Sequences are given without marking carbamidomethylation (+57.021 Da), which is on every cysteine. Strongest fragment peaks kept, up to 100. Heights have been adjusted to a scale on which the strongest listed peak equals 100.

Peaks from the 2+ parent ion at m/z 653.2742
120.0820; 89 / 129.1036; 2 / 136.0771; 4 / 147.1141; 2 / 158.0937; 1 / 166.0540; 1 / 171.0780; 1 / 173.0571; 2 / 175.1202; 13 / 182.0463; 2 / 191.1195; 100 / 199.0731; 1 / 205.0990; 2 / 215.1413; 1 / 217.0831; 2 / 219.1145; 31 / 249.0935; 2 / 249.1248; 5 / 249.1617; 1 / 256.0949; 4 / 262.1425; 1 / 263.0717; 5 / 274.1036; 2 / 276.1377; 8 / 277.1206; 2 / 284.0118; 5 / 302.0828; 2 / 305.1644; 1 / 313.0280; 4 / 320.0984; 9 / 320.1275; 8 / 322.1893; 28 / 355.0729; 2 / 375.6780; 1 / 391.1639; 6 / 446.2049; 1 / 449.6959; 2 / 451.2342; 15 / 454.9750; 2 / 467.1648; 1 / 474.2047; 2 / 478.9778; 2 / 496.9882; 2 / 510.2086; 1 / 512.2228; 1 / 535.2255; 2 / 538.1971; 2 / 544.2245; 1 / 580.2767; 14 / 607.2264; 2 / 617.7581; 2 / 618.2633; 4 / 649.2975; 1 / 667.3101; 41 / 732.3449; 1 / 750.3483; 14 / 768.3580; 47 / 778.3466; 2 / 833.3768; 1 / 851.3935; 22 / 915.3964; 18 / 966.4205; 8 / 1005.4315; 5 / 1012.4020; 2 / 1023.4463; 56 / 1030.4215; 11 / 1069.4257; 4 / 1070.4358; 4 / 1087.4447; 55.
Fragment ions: 191.1195 is a2 | 120.0820 is F immonium | 1023.4463 is y9-CH4SO | 1087.4447 is y9 | 768.3580 is y6 | 667.3101 is y5 | 219.1145 is b2 | 322.1893 is y2 | 851.3935 is y7-CH4SO | 915.3964 is y7 | 451.2342 is y3 | 750.3483 is y6-H2O | 580.2767 is y4 | 175.1202 is y1 | 1030.4215 is y8 | 320.1275 is internal FGD | 276.1377 is b3 | 966.4205 is y8-CH4SO | 391.1639 is b4 | 263.0717 is internal DM(ox) | 249.1248 is internal EF-CO | 1070.4358 is y9-H2O isotope | 1069.4257 is y9-H2O | 617.7581 is y10++ | 173.0571 is internal GD | 474.2047 is b5-CH4SO | 205.0990 is internal FG | 1012.4020 is y8-H2O | 535.2255 is y9-H2O++ | 217.0831 is internal SE | 538.1971 is b5 | 277.1206 is internal EF | 249.0935 is internal M(ox)T | 199.0731 is internal SE-H2O | 512.2228 is y9-CH4SO++ | 544.2245 is y9++ | 375.6780 is y6-H2O++ | 158.0937 is y1-NH3 | 649.2975 is y5-H2O | 467.1648 is internal FGDM(ox) | 305.1644 is y2-NH3 | 510.2086 is a5
Peptide matches:
#1 AFGDM(ox)TSEEFR 0.99
Modifications: oxidation on M5
Theoretical neutral mass: 1304.5343 Da
Precursor mass error: -0.4 ppm
From protein: Procathepsin L (CTSL, P07711)
Taxon: Homo sapiens

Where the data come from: The sample under study is from Homo sapiens. The data were collected using HCD fragmentation.